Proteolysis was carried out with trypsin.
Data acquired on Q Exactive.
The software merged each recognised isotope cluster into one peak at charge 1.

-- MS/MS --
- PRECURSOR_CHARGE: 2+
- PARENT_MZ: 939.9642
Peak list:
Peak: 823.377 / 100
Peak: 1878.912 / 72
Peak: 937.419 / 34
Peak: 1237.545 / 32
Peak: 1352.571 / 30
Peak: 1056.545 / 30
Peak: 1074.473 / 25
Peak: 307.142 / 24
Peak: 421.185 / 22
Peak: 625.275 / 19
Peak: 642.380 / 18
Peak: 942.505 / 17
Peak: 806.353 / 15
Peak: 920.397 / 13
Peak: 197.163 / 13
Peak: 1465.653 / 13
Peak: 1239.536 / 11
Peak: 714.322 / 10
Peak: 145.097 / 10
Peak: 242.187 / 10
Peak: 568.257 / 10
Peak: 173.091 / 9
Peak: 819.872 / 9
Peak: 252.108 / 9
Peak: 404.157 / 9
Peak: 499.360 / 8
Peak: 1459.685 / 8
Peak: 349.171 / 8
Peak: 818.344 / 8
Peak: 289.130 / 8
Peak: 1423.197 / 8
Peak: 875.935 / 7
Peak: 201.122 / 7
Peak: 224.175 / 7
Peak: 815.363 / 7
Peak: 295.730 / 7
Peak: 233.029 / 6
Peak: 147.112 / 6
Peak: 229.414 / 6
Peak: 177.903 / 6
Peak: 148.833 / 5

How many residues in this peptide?
A total of 16 residues.

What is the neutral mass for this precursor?
1877.914 Da [(m/z − 1.00728) × 2].

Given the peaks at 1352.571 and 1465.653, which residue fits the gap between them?
The gap comes to 113.082. The residue that fits is leucine or isoleucine (L/I), residue mass 113.084.

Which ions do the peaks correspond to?
internal-TA-CO 145.097, y1 147.112, internal-TA 173.091, b2-H2O 224.175, b2 242.187, internal-HN 252.108, y2 307.142, y3-NH3 404.157, y3 421.185, y4 568.257, y5 625.275, b6 642.380, y7-NH3 806.353, y7 823.377, y8-NH3 920.397, y8 937.419, b8 942.505, b9 1056.545, y9 1074.473, y10 1237.545, y11 1352.571, y12 1465.653, p 1878.912

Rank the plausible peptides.
KLTALDYHNPTGFNC[Carbamidomethyl]K (prob. 0.99)

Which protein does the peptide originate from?
RNA transcription, translation and transport factor protein (Rtraf, Q6QI16), residues 5 to 20 (not unique: other genes encoding it, 1).